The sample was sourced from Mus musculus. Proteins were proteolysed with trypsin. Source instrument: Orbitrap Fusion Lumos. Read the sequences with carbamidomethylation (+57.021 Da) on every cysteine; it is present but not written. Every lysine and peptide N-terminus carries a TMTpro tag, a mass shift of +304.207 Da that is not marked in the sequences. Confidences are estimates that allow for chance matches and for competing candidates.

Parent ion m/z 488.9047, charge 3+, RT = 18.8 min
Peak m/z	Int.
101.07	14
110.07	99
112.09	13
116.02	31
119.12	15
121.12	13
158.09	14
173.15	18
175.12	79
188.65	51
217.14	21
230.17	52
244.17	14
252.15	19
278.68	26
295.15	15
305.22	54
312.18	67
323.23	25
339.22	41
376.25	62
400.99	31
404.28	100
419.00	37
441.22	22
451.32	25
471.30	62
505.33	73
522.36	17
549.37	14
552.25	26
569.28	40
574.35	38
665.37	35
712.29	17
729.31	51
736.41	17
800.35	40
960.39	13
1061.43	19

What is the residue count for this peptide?
Residues: 9.

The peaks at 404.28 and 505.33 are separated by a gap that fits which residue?
The interval measures 101.05 and matches threonine (T), residue mass 101.05.

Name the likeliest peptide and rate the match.
VTCACQEHR - fairly confident

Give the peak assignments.
101.07 immonium Q, 110.07 immonium H, 112.09 immonium R-NH3, 158.09 y1-NH3, 175.12 y1, 295.15 y2-NH3, 305.22 tag ion, 312.18 y2, 404.28 b1, 441.22 y3, 505.33 b2, 552.25 y4-NH3, 569.28 y4, 665.37 b3, 712.29 y5-NH3, 729.31 y5, 736.41 b4, 800.35 y6, 960.39 y7, 1061.43 y8

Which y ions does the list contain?
y1, y2, y3, y4, y5, y6, y7 and y8.

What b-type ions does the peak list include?
b1, b2, b3 and b4.

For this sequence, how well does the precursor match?
The m/z should be 488.9051 in theory, so the error is -0.8 ppm.